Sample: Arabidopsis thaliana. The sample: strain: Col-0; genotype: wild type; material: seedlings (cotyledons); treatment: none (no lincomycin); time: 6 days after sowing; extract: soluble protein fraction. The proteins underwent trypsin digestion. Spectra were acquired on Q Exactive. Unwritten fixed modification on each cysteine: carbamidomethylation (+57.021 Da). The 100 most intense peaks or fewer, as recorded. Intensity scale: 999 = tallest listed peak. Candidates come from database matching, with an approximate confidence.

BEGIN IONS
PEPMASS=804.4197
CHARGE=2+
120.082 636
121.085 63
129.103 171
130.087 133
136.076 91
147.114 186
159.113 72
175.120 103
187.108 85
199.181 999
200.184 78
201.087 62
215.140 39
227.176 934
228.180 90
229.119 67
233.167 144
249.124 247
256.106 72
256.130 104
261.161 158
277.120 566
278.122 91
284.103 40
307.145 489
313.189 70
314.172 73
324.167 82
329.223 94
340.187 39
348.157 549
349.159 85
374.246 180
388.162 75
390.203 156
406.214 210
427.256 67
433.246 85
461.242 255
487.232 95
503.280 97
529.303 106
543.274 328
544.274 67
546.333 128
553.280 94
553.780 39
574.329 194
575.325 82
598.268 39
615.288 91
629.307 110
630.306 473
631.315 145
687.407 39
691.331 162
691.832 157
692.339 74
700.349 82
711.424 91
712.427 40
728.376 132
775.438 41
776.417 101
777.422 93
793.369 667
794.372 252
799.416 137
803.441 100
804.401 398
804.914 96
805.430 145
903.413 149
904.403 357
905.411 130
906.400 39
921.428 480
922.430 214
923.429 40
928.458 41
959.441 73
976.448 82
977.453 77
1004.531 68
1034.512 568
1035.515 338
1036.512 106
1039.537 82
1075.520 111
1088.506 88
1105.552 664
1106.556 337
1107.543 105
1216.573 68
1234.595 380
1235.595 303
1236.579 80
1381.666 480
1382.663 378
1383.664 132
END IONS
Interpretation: LLFEALQYSHVCK (confidence 0.99)
Chemical formula: C74H114N18O20S
Precursor error: +4.4 ppm
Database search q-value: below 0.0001
Stretches of unproven order: none
Peak identities: 120.082: F immonium, 121.085: F immonium iso1, 129.103: y1-18, 130.087: y1-17, 136.076: Y immonium, 147.114: y1, 199.181: a2, 200.184: a2 iso1, 201.087: internal EA, 227.176: b2, 228.180: b2 iso1, 233.167: internal LF-28, 249.124: internal FE-28, 261.161: internal LF, 277.120: internal FE, 278.122: internal FE iso1, 307.145: y2, 313.189: internal ALQ, 314.172: internal EAL, 324.167: internal SHV, 348.157: internal FEA, 349.159: internal FEA iso1, 374.246: b3, 388.162: internal YSH, 390.203: internal LFE, 406.214: y3, 461.242: internal LFEA, 487.232: internal YSHV, 543.274: y4, 544.274: y4 iso1, 546.333: a5, 553.280: y9^2, 553.780: y9^2 iso1, 574.329: b5, 630.306: y5, 631.315: y5 iso1, 687.407: b6, 691.331: y11^2, 691.832: y11^2 iso1, 692.339: y11^2 iso2, 793.369: y6, 794.372: y6 iso1, 903.413: y7-18, 904.403: y7-17, 905.411: y7-17 iso1, 921.428: y7, 922.430: y7 iso1, 923.429: y7 iso2, 1034.512: y8, 1035.515: y8 iso1, 1036.512: y8 iso2, 1105.552: y9, 1106.556: y9 iso1, 1216.573: y10-18, 1234.595: y10, 1235.595: y10 iso1, 1381.666: y11, 1382.663: y11 iso1, 1383.664: y11 iso2